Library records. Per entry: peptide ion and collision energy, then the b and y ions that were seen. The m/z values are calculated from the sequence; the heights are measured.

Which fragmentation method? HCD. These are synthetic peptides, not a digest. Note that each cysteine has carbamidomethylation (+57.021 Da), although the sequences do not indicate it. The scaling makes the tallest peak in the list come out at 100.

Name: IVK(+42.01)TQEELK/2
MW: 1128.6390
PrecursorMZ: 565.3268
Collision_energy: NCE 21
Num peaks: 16
147.113 7 y1
213.160 37 b2
260.197 8 y2
383.265 30 b3
389.239 3 y3
459.251 55 y7 2+
484.313 4 b4
508.785 29 y8 2+
518.282 3 y4
646.341 10 y5
741.414 1 b6
747.388 47 y6
870.457 4 b7
917.494 100 y7
983.541 5 b8
1016.562 9 y8

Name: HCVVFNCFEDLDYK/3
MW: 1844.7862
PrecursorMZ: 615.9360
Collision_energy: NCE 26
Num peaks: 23
147.113 10 y1
248.620 2 b4 2+
298.097 11 b2
310.176 38 y2
322.155 5 b5 2+
379.176 17 b6 2+
397.165 20 b3
425.203 14 y3
459.191 26 b7 2+
465.216 10 y7 2+
496.234 100 b4
538.287 16 y4
545.232 14 y8 2+
602.253 5 y9 2+
643.302 52 b5
653.314 52 y5
757.345 37 b6
782.357 99 y6
917.376 27 b7
929.425 70 y7
1064.444 2 b8
1089.456 17 y8
1203.499 6 y9

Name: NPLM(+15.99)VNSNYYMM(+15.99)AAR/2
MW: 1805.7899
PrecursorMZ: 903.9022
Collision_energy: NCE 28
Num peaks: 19
175.119 26 y1
212.103 97 b2
317.193 12 y3
325.187 74 b3
464.229 11 y4
472.222 75 b4
571.291 42 b5
595.269 31 y5
685.334 10 b6
758.332 35 y6
772.366 13 b7
798.354 25 y13 2+
846.881 74 y14 2+
921.396 11 y7
1035.439 27 y8
1122.471 58 y9
1236.514 100 y10
1335.582 86 y11
1482.617 36 y12

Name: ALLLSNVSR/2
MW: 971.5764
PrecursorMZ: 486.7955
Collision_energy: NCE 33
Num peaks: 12
175.119 15 y1
185.128 58 b2
262.151 6 y2
298.213 28 b3
338.193 1 y6 2+
361.219 3 y3
394.735 1 y7 2+
475.262 14 y4
562.294 100 y5
675.378 87 y6
788.462 73 y7
901.547 1 y8

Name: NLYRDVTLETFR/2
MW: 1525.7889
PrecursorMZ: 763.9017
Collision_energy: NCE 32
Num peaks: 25
175.119 97 y1
228.134 50 b2
322.187 18 y2
391.198 17 b3
423.235 100 y3
431.725 2 b7 2+
488.267 2 b8 2+
547.299 20 b4
552.278 17 y4
552.788 6 b9 2+
568.807 11 y9 2+
603.312 3 b10 2+
650.338 17 y10 2+
662.326 46 b5
665.362 24 y5
706.880 13 y11 2+
761.394 16 b6
766.409 57 y6
862.442 30 b7
865.478 72 y7
975.526 34 b8
980.505 83 y8
1104.568 84 b9
1205.616 25 b10
1352.684 21 b11

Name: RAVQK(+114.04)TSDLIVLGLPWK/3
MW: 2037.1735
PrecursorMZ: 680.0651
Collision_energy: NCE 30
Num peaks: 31
147.113 9 y1
228.146 1 b2
327.214 16 b3
333.192 7 y2
349.209 3 b5 2+
399.733 5 b6 2+
430.245 100 y3
443.249 5 b7 2+
455.272 36 b4
500.762 23 b8 2+
557.304 48 b9 2+
577.353 3 y10 2+
600.350 84 y5
613.846 31 b10 2+
663.380 14 b11 2+
697.410 14 b5
713.434 70 y6
748.433 5 b13 2+
798.458 8 b6
804.975 3 b14 2+
812.503 96 y7
885.490 6 b7
925.587 40 y8
1000.517 22 b8
1038.671 12 y9
1113.601 20 b9
1153.698 8 y10
1226.685 6 b10
1240.730 6 y11
1325.754 3 b11
1341.778 3 y12

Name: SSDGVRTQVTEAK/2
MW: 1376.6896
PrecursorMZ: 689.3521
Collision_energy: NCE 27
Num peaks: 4
218.150 75 y2
544.807 100 y10 2+
1160.554 75 b11
1231.591 50 b12

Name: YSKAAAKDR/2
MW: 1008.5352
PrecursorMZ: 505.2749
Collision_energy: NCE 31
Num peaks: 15
175.119 35 y1
251.103 10 b2
316.180 3 y6 2+
379.198 8 b3
380.227 72 y7 2+
418.241 6 y3
423.743 57 y8 2+
450.235 22 b4
489.278 20 y4
521.272 8 b5
560.315 62 y5
631.352 100 y6
759.447 23 y7
835.431 8 b8
846.479 10 y8

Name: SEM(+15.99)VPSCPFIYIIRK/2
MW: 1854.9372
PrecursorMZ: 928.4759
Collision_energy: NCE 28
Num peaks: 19
217.082 2 b2
303.214 7 y2
364.117 65 b3
416.298 6 y3
463.186 25 b4
529.382 8 y4
560.238 2 b5
692.445 14 y5
697.387 40 y11 2+
746.921 7 y12 2+
805.529 2 y6
807.301 5 b7
820.439 10 y13 2+
1049.651 22 y8
1164.506 2 b10
1209.681 2 y9
1296.713 7 y10
1393.766 100 y11
1492.834 5 y12

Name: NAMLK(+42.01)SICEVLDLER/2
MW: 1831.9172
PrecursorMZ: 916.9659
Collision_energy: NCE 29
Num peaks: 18
175.119 11 y1
186.087 26 b2
304.162 8 y2
317.128 65 b3
417.246 24 y3
430.212 22 b4
532.273 24 y4
600.317 13 b5
645.357 17 y5
702.364 3 y11 2+
744.425 11 y6
873.468 15 y7
1033.498 67 y8
1146.582 31 y9
1233.614 100 y10
1403.720 43 y11
1516.804 18 y12
1718.882 2 y14

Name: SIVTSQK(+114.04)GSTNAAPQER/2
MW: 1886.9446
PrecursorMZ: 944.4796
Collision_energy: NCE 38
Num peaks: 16
175.119 19 y1
201.123 59 b2
300.192 12 b3
401.239 5 b4
529.273 96 y4
600.310 34 y5
671.347 14 y6
744.363 6 y13 2+
785.390 14 y7
886.438 19 y8
973.470 24 y9
1030.491 100 y10
1272.629 42 y11
1400.688 19 y12
1487.720 26 y13
1588.767 13 y14

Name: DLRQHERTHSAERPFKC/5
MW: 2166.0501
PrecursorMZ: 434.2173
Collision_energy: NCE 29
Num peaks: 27
179.048 100 y1
229.118 5 b2
276.136 9 y4 2+
303.153 4 y7 3+
307.143 11 y2
325.672 11 b5 2+
332.164 9 y8 3+
354.187 9 y5 2+
377.850 4 y9 3+
385.219 17 b3
390.193 4 b6 2+
391.867 15 b9 3+
418.708 18 y6 2+
420.878 9 b10 3+
444.557 4 b11 3+
454.226 42 y7 2+
463.567 16 y11 3+
468.244 5 b7 2+
487.571 5 b12 3+
497.742 55 y8 2+
506.581 61 y12 3+
513.278 18 b4
551.265 17 y4
552.267 24 y13 3+
566.272 8 y9 2+
587.297 34 b9 2+
620.979 12 b15 3+

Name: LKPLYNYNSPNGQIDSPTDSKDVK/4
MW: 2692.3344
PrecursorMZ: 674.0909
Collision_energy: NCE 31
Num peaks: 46
147.113 34 y1
242.186 53 b2
246.181 100 y2
288.671 4 y5 2+
297.159 2 y8 3+
339.239 3 b3
361.208 13 y3
365.218 2 b6 2+
445.235 35 y8 2+
446.750 2 b7 2+
452.323 3 b4
488.751 25 y9 2+
503.771 4 b8 2+
534.265 21 y15 3+
546.264 17 y10 2+
547.287 5 b9 2+
563.276 10 y16 3+
576.335 30 y5
602.806 13 y11 2+
615.386 4 b5
666.836 4 y12 2+
681.346 4 b12 2+
691.362 18 y6
695.346 21 y13 2+
729.429 12 b6
745.375 3 b13 2+
752.368 15 y14 2+
778.385 2 b21 3+
792.410 40 y7
800.894 69 y15 2+
818.059 2 y22 3+
844.410 26 y16 2+
889.463 53 y8
892.493 11 b7
901.432 8 y17 2+
976.495 42 y9
982.963 3 y18 2+
1006.536 9 b8
1059.510 2 b19 2+
1091.521 51 y10
1093.568 19 b9
1121.517 4 y20 2+
1204.606 19 y11
1332.664 2 y12
1389.686 5 y13
1503.729 2 y14

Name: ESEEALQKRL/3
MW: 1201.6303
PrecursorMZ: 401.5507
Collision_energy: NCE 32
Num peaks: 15
132.102 84 y1
217.082 24 b2
272.682 12 y4 2+
288.203 45 y2
329.224 38 y5 2+
346.124 8 b3
364.742 67 y6 2+
416.298 59 y3
429.264 39 y7 2+
493.785 25 y8 2+
537.301 22 y9 2+
544.357 100 y4
657.441 37 y5
728.478 39 y6
857.520 28 y7